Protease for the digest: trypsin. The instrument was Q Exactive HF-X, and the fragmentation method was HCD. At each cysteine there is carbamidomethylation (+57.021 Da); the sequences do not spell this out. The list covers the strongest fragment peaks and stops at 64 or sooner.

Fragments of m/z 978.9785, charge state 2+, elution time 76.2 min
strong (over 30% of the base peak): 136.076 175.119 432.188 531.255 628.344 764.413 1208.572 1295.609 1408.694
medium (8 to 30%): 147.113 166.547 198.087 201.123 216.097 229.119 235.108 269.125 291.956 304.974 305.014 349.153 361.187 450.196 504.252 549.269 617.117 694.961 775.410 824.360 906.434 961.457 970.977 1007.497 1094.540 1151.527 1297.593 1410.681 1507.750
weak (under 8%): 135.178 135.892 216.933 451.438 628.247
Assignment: YANTVLSGGSTMFPGIADR, 99%
Modified residues: none | Monoisotopic mass: 1955.9411 Da | Precursor error: +0.7 ppm | Share of listed intensity explained: 72% | Bond coverage: 13 of 18 | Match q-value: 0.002 | Neutral mass: 1955.942 Da | Cleavage: one end was not made by the enzyme | Residues the ladder does not order: Y1-A2, P14-I16, A17-D18
Ions assigned: y1+ at 175.119, y3+ at 361.187, y6+ at 628.344, y7+ at 775.410, y8+ at 906.434, y9+ at 1007.497, y9++ at 504.252, y10+ at 1094.540, y12+ at 1208.572, y13+ at 1295.609, y14+ at 1408.694, y15+ at 1507.750, b2+ at 235.108, b3+ at 349.153, b4+ at 450.196, b5+ at 549.269, b4-H2O+ at 432.188, b5-H2O+ at 531.255, int NT-H2O at 198.087, int TV at 201.123, int NT at 216.097, immonium Y at 136.076